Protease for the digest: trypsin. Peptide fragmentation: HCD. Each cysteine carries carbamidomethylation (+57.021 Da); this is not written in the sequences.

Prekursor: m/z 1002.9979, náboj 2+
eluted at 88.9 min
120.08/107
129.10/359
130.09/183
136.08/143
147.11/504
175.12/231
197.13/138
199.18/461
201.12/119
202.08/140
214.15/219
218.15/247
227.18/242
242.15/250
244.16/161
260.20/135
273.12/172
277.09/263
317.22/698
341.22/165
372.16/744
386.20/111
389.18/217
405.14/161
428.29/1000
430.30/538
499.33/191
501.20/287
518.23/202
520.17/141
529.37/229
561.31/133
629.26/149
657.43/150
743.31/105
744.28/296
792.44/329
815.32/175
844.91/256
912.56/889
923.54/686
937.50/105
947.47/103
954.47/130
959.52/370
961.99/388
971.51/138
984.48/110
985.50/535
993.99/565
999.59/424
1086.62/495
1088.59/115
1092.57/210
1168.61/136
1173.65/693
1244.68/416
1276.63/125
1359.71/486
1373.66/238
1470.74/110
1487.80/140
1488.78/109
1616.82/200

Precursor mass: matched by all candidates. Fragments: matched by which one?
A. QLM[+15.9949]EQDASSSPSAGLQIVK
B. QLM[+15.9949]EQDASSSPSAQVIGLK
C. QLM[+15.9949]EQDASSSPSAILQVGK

It's B: QLM[+15.9949]EQDASSSPSAQVIGLK. Count of matched b and y ions: 12 for A, 16 for B and 12 for C.

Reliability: very strong
What each peak is: 912.56 -> y9 | 372.16 -> b3-NH3 | 317.22 -> y3 | 1173.65 -> y12 | 993.99 -> precursor-H2O++ | 430.30 -> y4 | 147.11 -> y1 | 1086.62 -> y11 | 1359.71 -> y14 | 999.59 -> y10 | 1244.68 -> y13 | 129.10 -> y1-H2O | 744.28 -> b6-NH3 | 501.20 -> b4-NH3 | 277.09 -> int(M[+15.9949]E) | 242.15 -> b2 | 529.37 -> y5 | 214.15 -> a2 | 389.18 -> b3 | 518.23 -> b4 | 1616.82 -> y16 | 130.09 -> y1-NH3 | 815.32 -> b7-NH3 | 341.22 -> int(QVI) | 405.14 -> int(M[+15.9949]EQ) | 657.43 -> y6 | 629.26 -> b5-NH3 | 520.17 -> int(M[+15.9949]EQD) | 260.20 -> y2 | 386.20 -> int(SAQV) | 1470.74 -> y15-NH3 | 743.31 -> b6-H2O